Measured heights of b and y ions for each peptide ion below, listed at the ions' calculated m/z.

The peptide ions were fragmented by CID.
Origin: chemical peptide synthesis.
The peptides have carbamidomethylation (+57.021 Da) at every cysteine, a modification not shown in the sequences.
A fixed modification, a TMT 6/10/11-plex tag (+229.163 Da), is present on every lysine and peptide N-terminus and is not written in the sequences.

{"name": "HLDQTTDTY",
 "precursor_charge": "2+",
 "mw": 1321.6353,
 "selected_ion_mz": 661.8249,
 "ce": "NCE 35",
 "Mz": [283.129,362.203,367.229,398.156,412.727,463.251,480.313,499.203,520.764,571.288,595.340,600.251,723.399,728.310,824.446,843.337,925.494,1040.521,1141.569],
 "relInt": [70,20,20,20,30,50,50,20,500,999,90,30,110,20,130,20,140,160,10],
 "label": ["y2","b4^2+","b1","y3","b5^2+","b6^2+","b2","y4","b7^2+","b8^2+","b3","y5","b4","y6","b5","y7","b6","b7","b8"]}

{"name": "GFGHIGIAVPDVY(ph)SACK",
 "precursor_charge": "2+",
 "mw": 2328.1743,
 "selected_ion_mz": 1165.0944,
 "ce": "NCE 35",
 "Mz": [376.276,434.260,491.282,536.306,607.344,628.340,694.376,741.424,766.375,798.446,861.926,911.530,919.957,937.405,948.468,977.460,982.567,1022.002,1036.474,1081.636,1151.500,1248.553,1293.715,1347.622,1392.784,1418.659,1531.743,1588.764,1635.813,1701.848,1793.882,1838.907,1895.929,1953.913],
 "relInt": [80,20,30,50,30,180,30,180,10,120,10,280,30,80,20,20,380,20,270,999,60,939,200,160,40,230,40,170,20,50,20,20,20,20],
 "label": ["y1","b2","b3","y2","y3","b4","y4","b5","y11^2+","b6","b14^2+","b7","y14^2+","y5","y15^2+","b16^2+","b8","y16^2+","y6","b9","y7","y8","b11","y9","b12","y10","y11","y12","b13","y13","b15","y14","y15","b16"]}

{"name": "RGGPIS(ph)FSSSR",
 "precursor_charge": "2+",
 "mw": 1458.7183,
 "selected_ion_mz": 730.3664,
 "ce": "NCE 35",
 "Mz": [262.151,349.183,355.729,375.645,432.187,436.215,439.228,443.293,480.713,500.314,512.763,537.734,556.279,583.283,597.367,599.795,643.311,710.451,750.282,863.366,877.449,960.419,1017.440,1024.518,1074.462,1111.550,1198.582,1285.614],
 "relInt": [140,220,60,20,50,210,20,140,10,280,20,20,30,959,80,120,689,999,450,150,120,270,280,60,849,60,30,140],
 "label": ["y2","y3","b5^2+","y6^2+","y7^2+","y4","b6^2+","b2","y8^2+","b3","b7^2+","y10^2+","b8^2+","y5","b4","b9^2+","b10^2+","b5","y6","y7","b6","y8","y9","b7","y10","b8","b9","b10"]}

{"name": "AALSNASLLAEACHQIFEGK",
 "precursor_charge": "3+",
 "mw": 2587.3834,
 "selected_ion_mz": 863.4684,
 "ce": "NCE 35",
 "Mz": [301.207,372.244,376.276,433.297,485.328,544.309,562.340,572.361,624.324,659.842,686.403,709.408,724.364,757.441,759.882,816.424,819.927,822.492,844.473,872.966,883.956,916.482,940.499,950.551,952.001,957.557,1009.022,1014.033,1052.538,1070.641,1078.554,1087.610,1107.065,1109.080,1141.678,1144.599,1247.640,1270.720,1318.677,1341.758,1447.720,1501.788,1518.757,1631.841,1638.847],
 "relInt": [50,90,90,420,150,200,310,110,80,140,120,999,50,150,70,110,130,759,180,30,569,50,839,460,250,320,10,270,140,330,410,290,90,70,180,130,180,240,110,160,80,150,70,20,10],
 "label": ["b1","b2","y1","y2","b3","y7^2+","y3","b4","y8^2+","y9^2+","b5","y4","y10^2+","b6","y11^2+","y12^2+","b14^2+","y5","b7","y13^2+","b15^2+","y14^2+","b16^2+","y6","y15^2+","b8","y16^2+","b17^2+","y17^2+","b9","b18^2+","y7","b19^2+","y18^2+","b10","y19^2+","y8","b11","y9","b12","y10","b13","y11","y12","b14"]}

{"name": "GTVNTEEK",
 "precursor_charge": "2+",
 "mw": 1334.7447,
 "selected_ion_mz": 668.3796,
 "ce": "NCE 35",
 "Mz": [287.192,368.208,376.276,388.239,425.229,487.308,505.318,525.287,601.351,634.361,702.398,735.409,831.441,849.452,948.520,960.484,1049.568],
 "relInt": [230,10,919,380,20,500,999,10,380,400,260,390,869,749,490,819,200],
 "label": ["b1","y4^2+","y1","b2","y5^2+","b3","y2","y7^2+","b4","y3","b5","y4","b6","y5","y6","b7","y7"]}

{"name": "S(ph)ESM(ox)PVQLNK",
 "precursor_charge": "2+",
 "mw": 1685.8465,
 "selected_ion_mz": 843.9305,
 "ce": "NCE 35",
 "Mz": [376.276,397.169,490.319,526.211,581.329,603.403,613.243,731.461,760.279,830.530,927.582,956.400,1074.618,1084.458,1161.650,1197.542,1290.693,1311.585],
 "relInt": [240,50,130,60,10,220,50,270,260,40,999,90,140,70,110,80,110,90],
 "label": ["y1","b1","y2","b2","y8^2+","y3","b3","y4","b4","y5","y6","b6","y7","b7","y8","b8","y9","b9"]}

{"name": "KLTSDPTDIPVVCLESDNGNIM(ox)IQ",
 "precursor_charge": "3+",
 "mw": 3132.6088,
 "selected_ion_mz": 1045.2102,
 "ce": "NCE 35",
 "Mz": [407.196,444.800,502.313,587.428,601.363,658.877,715.419,763.945,805.387,813.479,863.014,920.414,943.029,999.571,1003.619,1007.446,1064.092,1107.608,1136.489,1165.122,1222.143,1249.573,1250.654,1307.675,1316.746,1364.217,1409.604,1429.830,1437.735,1494.277,1508.672,1704.793],
 "relInt": [20,10,170,10,20,340,999,40,20,310,270,20,100,100,50,60,130,30,30,30,40,30,40,60,20,240,120,50,140,140,50,160],
 "label": ["y3","b4^2+","b5^2+","b1","b7^2+","b8^2+","b9^2+","b10^2+","y7","b11^2+","b12^2+","y8","b13^2+","b14^2+","b5","y9","b15^2+","b16^2+","y10","b17^2+","b18^2+","y11","b19^2+","b20^2+","b8","b21^2+","y12","b9","b22^2+","b23^2+","y13","y15"]}

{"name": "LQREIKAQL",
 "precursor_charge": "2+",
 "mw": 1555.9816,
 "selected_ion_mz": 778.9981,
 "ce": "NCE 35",
 "Mz": [343.254,471.313,543.845,607.875,613.903,627.414,649.421,688.456,713.451,756.457,801.540,869.541,930.582,1086.683,1214.742,1226.798,1297.836],
 "relInt": [77,61,15,46,569,169,461,200,999,338,200,123,138,46,61,31,46],
 "label": ["b1","b2","y7^2+","y8^2+","b6^2+","b3","b7^2+","y4","b8^2+","b4","y5","b5","y6","y7","y8","b6","b7"]}

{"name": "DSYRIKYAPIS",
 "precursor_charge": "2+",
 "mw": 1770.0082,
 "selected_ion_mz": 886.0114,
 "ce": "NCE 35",
 "Mz": [316.187,387.224,611.371,670.400,692.903,713.916,728.422,751.394,776.948,833.490,864.478,1020.629,1426.826,1455.836],
 "relInt": [25,75,50,100,225,999,350,25,250,674,50,25,50,75],
 "label": ["y3","y4","b6^2+","y9^2+","b7^2+","y10^2+","b8^2+","b4","b9^2+","b10^2+","b5","y7","y10","b8"]}

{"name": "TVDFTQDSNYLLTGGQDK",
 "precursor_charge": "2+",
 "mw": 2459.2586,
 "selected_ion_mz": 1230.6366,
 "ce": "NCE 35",
 "Mz": [376.276,430.286,491.303,545.313,619.361,676.383,692.382,733.404,793.429,834.452,921.488,947.536,958.484,1015.997,1036.515,1060.620,1123.547,1237.590,1337.726,1400.653,1424.758,1513.737,1539.785,1626.821,1667.844,1727.869,1768.891,1784.890,1841.912,1915.960,1969.970],
 "relInt": [240,50,60,549,50,60,120,340,110,430,110,330,10,70,999,300,90,90,90,230,689,300,120,250,80,90,90,20,20,220,30],
 "label": ["y1","b2","y2","b3","y3","y4","b4","y5","b5","y6","b6","y7","y15^2+","y16^2+","b7","y8","b8","b9","y10","b10","y11","b11","y12","b12","y13","b13","y14","b14","b15","y15","b16"]}